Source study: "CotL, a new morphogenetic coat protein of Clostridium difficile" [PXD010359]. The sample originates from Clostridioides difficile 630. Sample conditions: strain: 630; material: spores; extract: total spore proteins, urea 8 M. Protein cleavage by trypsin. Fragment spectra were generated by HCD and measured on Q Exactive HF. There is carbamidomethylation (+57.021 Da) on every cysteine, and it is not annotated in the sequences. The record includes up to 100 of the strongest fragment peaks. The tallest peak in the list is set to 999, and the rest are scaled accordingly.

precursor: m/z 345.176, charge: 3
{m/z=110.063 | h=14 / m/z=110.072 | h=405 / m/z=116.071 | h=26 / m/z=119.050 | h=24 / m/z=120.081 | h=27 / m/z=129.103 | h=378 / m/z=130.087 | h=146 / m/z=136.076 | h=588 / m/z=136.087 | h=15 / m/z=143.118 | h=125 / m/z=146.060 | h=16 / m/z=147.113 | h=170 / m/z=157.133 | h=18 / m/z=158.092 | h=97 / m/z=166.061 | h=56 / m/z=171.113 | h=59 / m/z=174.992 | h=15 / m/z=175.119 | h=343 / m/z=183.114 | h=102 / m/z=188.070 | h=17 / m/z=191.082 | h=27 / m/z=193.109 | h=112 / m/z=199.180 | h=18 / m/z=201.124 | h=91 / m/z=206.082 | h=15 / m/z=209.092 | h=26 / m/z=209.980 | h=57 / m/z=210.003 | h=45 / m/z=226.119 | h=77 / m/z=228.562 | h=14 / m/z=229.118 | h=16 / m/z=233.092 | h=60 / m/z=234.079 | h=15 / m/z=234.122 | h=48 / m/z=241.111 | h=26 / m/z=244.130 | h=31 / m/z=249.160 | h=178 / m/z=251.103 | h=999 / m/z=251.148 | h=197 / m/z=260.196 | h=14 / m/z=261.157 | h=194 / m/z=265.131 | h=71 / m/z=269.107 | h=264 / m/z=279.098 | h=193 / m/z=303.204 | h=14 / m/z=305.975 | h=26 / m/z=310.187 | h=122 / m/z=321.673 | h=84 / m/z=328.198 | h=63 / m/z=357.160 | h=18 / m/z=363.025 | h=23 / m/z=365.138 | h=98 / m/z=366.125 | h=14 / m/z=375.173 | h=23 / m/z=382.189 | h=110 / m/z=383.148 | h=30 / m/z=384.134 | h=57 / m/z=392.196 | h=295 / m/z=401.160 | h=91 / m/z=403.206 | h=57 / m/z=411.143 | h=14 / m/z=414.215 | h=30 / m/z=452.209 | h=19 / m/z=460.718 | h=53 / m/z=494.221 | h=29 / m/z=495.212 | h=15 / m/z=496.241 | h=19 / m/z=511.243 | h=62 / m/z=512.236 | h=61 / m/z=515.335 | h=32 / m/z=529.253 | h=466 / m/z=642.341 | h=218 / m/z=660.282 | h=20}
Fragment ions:
136.08	imm. Y
529.25	y4
110.07	imm. H
129.10	y1-H2O
392.20	y3
642.34	y5
261.16	y2
147.11	y1
130.09	y1-NH3
382.19	internal IHM
201.12	a2
321.67	y5^2
265.13	y4^2
511.24	y4-H2O
403.21	y6^2
460.72	y7^2
244.13	y2-NH3
414.22	internal YIH
383.15	internal HMN
375.17	y3-NH3
452.21	y7-NH3^2
229.12	b2
Call: LDYIHMNK
Certainty: 0.99
Runners-up: none close
Mods: none | Chemical formula: C46H72N12O13S | Calculated mass: 1032.5063 Da | Explained intensity: 47% | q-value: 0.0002 | Source protein: Farnesyl diphosphate synthase (ispA, Q18B64) | Species: Clostridioides difficile | Neutral mass: 1032.506 Da | Residues the ladder does not order: none